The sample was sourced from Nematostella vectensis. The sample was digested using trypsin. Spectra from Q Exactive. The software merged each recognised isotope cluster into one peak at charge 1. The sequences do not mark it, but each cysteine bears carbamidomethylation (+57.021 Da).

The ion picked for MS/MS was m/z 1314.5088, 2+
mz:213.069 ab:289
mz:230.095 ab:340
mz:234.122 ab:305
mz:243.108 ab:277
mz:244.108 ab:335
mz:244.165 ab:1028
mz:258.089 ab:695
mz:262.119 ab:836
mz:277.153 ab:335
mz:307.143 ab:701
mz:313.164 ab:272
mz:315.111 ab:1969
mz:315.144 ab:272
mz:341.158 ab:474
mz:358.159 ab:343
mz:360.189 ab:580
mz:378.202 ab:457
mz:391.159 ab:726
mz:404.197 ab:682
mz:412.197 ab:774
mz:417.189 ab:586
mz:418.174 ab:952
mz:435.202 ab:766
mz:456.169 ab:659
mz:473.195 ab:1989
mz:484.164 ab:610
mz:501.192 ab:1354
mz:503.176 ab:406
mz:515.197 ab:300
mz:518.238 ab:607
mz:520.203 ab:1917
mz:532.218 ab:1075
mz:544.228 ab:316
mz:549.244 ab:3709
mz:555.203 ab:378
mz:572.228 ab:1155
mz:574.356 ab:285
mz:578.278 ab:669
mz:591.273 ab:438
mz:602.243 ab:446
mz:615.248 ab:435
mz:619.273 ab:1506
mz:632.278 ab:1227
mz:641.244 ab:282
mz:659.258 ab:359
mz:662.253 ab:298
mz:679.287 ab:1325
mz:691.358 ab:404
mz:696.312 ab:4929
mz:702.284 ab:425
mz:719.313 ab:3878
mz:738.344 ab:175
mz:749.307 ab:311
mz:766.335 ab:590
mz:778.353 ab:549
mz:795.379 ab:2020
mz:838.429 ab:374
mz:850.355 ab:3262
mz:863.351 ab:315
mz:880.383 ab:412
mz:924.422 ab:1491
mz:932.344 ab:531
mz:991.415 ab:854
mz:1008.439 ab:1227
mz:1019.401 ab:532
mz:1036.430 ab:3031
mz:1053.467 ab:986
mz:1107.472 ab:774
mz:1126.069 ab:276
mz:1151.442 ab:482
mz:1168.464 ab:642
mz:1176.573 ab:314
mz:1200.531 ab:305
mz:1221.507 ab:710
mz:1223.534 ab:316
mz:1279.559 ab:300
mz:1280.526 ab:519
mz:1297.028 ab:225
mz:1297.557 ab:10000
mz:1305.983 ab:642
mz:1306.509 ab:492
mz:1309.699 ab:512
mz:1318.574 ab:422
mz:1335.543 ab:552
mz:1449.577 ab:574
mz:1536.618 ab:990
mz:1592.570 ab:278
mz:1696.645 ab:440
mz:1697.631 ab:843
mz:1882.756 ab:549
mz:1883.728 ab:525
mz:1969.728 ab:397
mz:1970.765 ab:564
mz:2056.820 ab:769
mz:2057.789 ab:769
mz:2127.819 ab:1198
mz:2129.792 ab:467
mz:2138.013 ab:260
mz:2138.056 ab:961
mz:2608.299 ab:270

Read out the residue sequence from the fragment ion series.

Converting the precursor at m/z 1314.5088 (2+) to neutral mass gives 2627.003 Da.

y ions read from the C-terminal end; the starting point is water plus a proton (19.018):
y2 244.165: +225.147 = a gap that may be K + P (this step gives no order)
y3 404.197: +160.032 = C(+57.02)
y4 518.238: +114.041 = N
y5 632.278: +114.040 = N
y6 719.313: +87.035 = S
y7 850.355: +131.042 = M
y8 1036.430: +186.075 = W
y9 1107.472: +71.042 = A
y10 1221.507: +114.035 = N
y11 1335.543: +114.036 = N
y12 1449.577: +114.034 = N
y13 1536.618: +87.041 = S
y14 1696.645: +160.027 = C(+57.02)
y? 1969.728: +273.083 = a stretch of undetermined residues
MH+ exceeds the last y ion by 658.28, corresponding to a stretch of undetermined residues

Reading from the N-terminal end, the b series starts at a proton (1.007):
b2 258.089: +257.082 = a gap that may be C(+57.02) + P, or E + Q (this step gives no order)
b3 315.111: +57.022 = G
b4 501.192: +186.081 = W
b5 572.228: +71.036 = A
b6 659.258: +87.030 = S
b? 932.344: +273.086 = a stretch of undetermined residues
b? 1592.570: +660.226 = a stretch of undetermined residues

These steps get as far as <257.082>GWAS<273.086>CSNNNAWMSNNC<225.147>, leaving the gaps open.

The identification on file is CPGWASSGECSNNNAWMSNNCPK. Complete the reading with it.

- C[Carbamidomethyl]P: calculated 257.083, observed 257.082
- SGE: calculated 273.096, observed 273.086
- PK: calculated 225.148, observed 225.147
The peptide's calculated mass is 2627.005 Da.

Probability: 0.99
Assigned peaks: [(230.095, "a2"), (244.165, "y2"), (258.089, "b2"), (315.111, "b3"), (315.144, "internal-GWA"), (341.158, "internal-PGW"), (404.197, "y3"), (412.197, "internal-PGWA"), (473.195, "a4"), (501.192, "b4"), (518.238, "y4"), (544.228, "a5"), (572.228, "b5"), (615.248, "y5-NH3"), (632.278, "y5"), (641.244, "b6-H2O"), (659.258, "b6"), (702.284, "y6-NH3"), (719.313, "y6"), (850.355, "y7"), (932.344, "b9"), (1019.401, "y8-NH3"), (1036.430, "y8"), (1107.472, "y9"), (1221.507, "y10"), (1305.983, "precursor-NH3++"), (1335.543, "y11"), (1449.577, "y12"), (1536.618, "y13"), (1592.570, "b15"), (1696.645, "y14"), (1882.756, "y16"), (1969.728, "y17"), (2056.820, "y18"), (2127.819, "y19")]